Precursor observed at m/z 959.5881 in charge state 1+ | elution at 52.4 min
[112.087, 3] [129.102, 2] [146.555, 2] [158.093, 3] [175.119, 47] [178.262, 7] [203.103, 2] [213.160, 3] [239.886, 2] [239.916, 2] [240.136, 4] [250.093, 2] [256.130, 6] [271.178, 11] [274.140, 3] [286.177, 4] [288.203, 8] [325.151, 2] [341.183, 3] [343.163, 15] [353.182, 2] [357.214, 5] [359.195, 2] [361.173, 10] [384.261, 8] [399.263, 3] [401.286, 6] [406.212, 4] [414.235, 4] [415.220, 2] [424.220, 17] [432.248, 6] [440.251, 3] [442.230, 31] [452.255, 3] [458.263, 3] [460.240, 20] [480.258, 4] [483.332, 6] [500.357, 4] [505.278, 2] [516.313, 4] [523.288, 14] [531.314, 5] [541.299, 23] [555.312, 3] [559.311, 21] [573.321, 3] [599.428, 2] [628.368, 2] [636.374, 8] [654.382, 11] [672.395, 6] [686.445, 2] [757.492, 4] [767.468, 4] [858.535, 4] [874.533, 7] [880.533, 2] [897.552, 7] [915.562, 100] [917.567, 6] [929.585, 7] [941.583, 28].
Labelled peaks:
175.119	y(1)
288.203	y(2)
401.286	y(3)
500.357	y(4)
599.428	y(5)
757.492	y(7)
858.535	y(8)
203.103	b(2)
274.140	b(3)
361.173	b(4)
460.240	b(5)
559.311	b(6)
672.395	b(7)
483.332	y(4)-NH3
343.163	b(4)-H2O
442.230	b(5)-H2O
541.299	b(6)-H2O
654.382	b(7)-H2O
767.468	b(8)-H2O
432.248	a(5)
531.314	a(6)
941.583	parent-H2O
213.160	int(VI)
286.177	int(SVV)
357.214	int(ASVV)
359.195	int(TASV)
399.263	int(SVVI)
112.087	imm. R-NH3
Leading candidate: TTASVVIIR - 99%
Chemical formula: C42H78N12O13; Theoretical neutral mass: 958.5811 Da; Matched intensity: 52%; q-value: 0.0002; Source protein: Protein phosphatase 1D (PPM1D, O15297); Residues: 173-181; Organism: Homo sapiens; Measured neutral mass: 958.581 Da

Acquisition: Sample source (organism): Homo sapiens. Recorded for this sample: clinical group: acute myeloid leukemia; extract: HLA-bound peptides (immunoprecipitation). No protease was used to prepare these peptides. Dissociation method: HCD.